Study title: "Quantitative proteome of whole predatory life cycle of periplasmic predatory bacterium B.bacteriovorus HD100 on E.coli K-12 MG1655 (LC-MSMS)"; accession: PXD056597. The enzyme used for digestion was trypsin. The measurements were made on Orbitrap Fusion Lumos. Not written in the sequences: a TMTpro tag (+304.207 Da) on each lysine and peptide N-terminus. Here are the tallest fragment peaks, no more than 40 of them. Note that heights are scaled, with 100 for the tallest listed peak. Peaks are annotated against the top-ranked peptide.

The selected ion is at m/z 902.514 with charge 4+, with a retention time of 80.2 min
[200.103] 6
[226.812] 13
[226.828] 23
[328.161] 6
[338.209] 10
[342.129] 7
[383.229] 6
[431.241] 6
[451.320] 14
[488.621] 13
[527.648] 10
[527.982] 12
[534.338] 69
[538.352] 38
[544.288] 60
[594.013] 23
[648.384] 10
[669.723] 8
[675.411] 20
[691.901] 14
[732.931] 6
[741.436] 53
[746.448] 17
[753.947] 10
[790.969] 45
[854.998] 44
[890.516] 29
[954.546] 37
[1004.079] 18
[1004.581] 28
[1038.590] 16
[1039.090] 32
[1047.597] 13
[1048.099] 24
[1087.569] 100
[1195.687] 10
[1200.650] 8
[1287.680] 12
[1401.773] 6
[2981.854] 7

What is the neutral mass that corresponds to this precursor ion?
The value is 3606.027 Da, the product of (m/z − 1.00728) and 4.

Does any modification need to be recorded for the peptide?
None to report.

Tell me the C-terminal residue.
K (lysine).

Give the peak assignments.
1087.569 y(7)
534.338 b(4)^2+
544.288 y(7)^2+
741.436 b(8)^2+
790.969 b(9)^2+
854.998 b(10)^2+
538.352 y(2)
954.546 b(12)^2+
1039.090 b(14)-NH3^2+
890.516 b(11)^2+
1004.581 b(13)^2+ isotope
1048.099 b(14)^2+ isotope
675.411 y(3)
1004.079 b(13)^2+
746.448 y(4)
1038.590 b(14)-H2O^2+
451.320 y(1)
691.901 b(7)^2+
1047.597 b(14)^2+
1287.680 y(9)
1195.687 b(17)-NH3^2+
338.209 y(3)^2+
648.384 b(6)^2+
1200.650 y(8)
342.129 int(PED)
200.103 int(QA)
431.241 y(5)^2+
328.161 int(QAQ)

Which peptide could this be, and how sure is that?
TQTKPMSVVQAQVSILSIPEDAHSK - 99%